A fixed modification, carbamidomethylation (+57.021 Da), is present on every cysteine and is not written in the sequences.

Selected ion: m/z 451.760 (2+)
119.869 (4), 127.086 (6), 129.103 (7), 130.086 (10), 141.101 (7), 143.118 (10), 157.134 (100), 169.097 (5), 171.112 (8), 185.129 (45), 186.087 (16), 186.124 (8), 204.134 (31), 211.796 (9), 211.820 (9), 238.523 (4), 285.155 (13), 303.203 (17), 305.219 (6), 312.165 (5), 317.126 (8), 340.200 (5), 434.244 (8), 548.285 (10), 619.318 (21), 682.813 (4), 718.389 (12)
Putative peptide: unassigned

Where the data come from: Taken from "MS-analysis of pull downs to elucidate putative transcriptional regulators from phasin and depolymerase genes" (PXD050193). Sample: Cupriavidus necator H16. Recorded for this sample: strain: Re2058/pCB113 (derived from H16); material: promoter pull-down eluate from crude protein extract; medium: mineral salts medium with canola oil and urea; treatment: promoter DNA pull-down. Peptides were produced with trypsin as the protease. Data were collected on Q Exactive HF. Note that fragments of known charge are reported as if singly charged.